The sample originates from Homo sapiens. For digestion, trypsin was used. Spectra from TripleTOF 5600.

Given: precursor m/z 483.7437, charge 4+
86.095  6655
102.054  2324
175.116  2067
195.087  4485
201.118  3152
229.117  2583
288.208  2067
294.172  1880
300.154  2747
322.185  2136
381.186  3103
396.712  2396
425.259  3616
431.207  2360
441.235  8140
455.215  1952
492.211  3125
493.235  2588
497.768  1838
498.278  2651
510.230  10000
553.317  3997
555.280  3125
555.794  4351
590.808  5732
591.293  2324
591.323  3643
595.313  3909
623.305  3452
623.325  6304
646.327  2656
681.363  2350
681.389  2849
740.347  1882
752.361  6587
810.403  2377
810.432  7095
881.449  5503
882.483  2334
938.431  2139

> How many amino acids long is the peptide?
It has 17 residues.

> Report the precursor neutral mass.
It is 1930.946 Da, since (m/z − 1.00728) × 4 gives that value.

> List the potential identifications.
GHVSELEADLAEQQHLR [99%]

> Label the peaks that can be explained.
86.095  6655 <Imm-L/I>
102.054  2324 <Imm-E>
175.116  2067 <y1>
195.087  4485 <b2>
201.118  3152 <n/a>
229.117  2583 <int. DL>
288.208  2067 <y2>
294.172  1880 <n/a>
300.154  2747 <int. ADL>
322.185  2136 <n/a>
381.186  3103 <b4>
396.712  2396 <y6-H2O(2+)>
425.259  3616 <y3>
431.207  2360 <n/a>
441.235  8140 <y7(2+)>
455.215  1952 <n/a>
492.211  3125 <b5-H2O>
493.235  2588 <n/a>
497.768  1838 <y8(2+)>
498.278  2651 <n/a>
510.230  10000 <b5>
553.317  3997 <y4>
555.280  3125 <y9(2+)>
555.794  4351 <n/a>
590.808  5732 <y10(2+)>
591.293  2324 <n/a>
591.323  3643 <n/a>
595.313  3909 <n/a>
623.305  3452 <n/a>
623.325  6304 <b6>
646.327  2656 <y11-H2O(2+)>
681.363  2350 <n/a>
681.389  2849 <y5>
740.347  1882 <n/a>
752.361  6587 <b7>
810.403  2377 <n/a>
810.432  7095 <y6>
881.449  5503 <y7>
882.483  2334 <n/a>
938.431  2139 <b9>

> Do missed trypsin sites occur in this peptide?
No missed cleavages.

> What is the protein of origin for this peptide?
Huntingtin-interacting protein 1 (HIP1, O00291), residues 407 to 423.

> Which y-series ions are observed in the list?
y1, y2, y3, y4, y5, y6, y7, y8, y9 and y10.

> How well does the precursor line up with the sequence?
With a calculated m/z of 483.7447, the error comes to -2.1 ppm.